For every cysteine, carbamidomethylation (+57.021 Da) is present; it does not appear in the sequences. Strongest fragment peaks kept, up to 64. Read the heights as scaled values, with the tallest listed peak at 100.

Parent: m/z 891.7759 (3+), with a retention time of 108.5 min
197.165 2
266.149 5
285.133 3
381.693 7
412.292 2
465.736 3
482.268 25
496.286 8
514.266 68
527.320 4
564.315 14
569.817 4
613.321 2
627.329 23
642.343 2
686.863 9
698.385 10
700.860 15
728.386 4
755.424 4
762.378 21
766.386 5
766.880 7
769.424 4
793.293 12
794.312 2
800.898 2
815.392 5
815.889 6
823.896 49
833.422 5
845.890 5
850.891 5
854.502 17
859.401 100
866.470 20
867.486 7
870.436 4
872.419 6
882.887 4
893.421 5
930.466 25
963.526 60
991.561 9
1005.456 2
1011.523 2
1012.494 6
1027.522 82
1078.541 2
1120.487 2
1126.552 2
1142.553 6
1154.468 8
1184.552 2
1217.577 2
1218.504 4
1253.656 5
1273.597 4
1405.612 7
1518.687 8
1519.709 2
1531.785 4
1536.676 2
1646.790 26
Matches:
1. KLGIDDLVHFDFMDPPAPETLM(+15.99)R (0.99)
PTMs: oxidation on M22
Backbone bonds with an ion: 14 of 22
Protein's organism: Homo sapiens
Order not shown by the fragments: K1-I4, P18-R23
Annotation:
197.165 2 none
266.149 5 PPA internal
285.133 3 HF internal
381.693 7 y6^2+
412.292 2 b4
465.736 3 y8^2+
482.268 25 y9-CH4SO^2+
496.286 8 b9^2+
514.266 68 y9^2+
527.320 4 b5
564.315 14 none
569.817 4 b10^2+
613.321 2 none
627.329 23 b11^2+
642.343 2 b6
686.863 9 none
698.385 10 y6-CH4SO
700.860 15 b12^2+
728.386 4 none
755.424 4 b7
762.378 21 y6
766.386 5 b13^2+
766.880 7 none
769.424 4 y7-CH4SO
793.293 12 none
794.312 2 none
800.898 2 none
815.392 5 y7-H2O
815.889 6 none
823.896 49 b14^2+
833.422 5 y7
845.890 5 none
850.891 5 none
854.502 17 b8
859.401 100 none
866.470 20 y8-CH4SO
867.486 7 none
870.436 4 p-CH4SO^3+
872.419 6 b15^2+
882.887 4 none
893.421 5 none
930.466 25 y8
963.526 60 y9-CH4SO
991.561 9 b9
1005.456 2 none
1011.523 2 none
1012.494 6 none
1027.522 82 y9
1078.541 2 none
1120.487 2 none
1126.552 2 none
1142.553 6 y10
1154.468 8 none
1184.552 2 none
1217.577 2 none
1218.504 4 none
1253.656 5 b11
1273.597 4 y11
1405.612 7 none
1518.687 8 y13-NH3
1519.709 2 none
1531.785 4 b13
1536.676 2 none
1646.790 26 b14

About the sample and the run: organism=Homo sapiens. Recorded for this sample: method: label-free. Peptides were produced with trypsin as the protease. The method of fragmentation was HCD.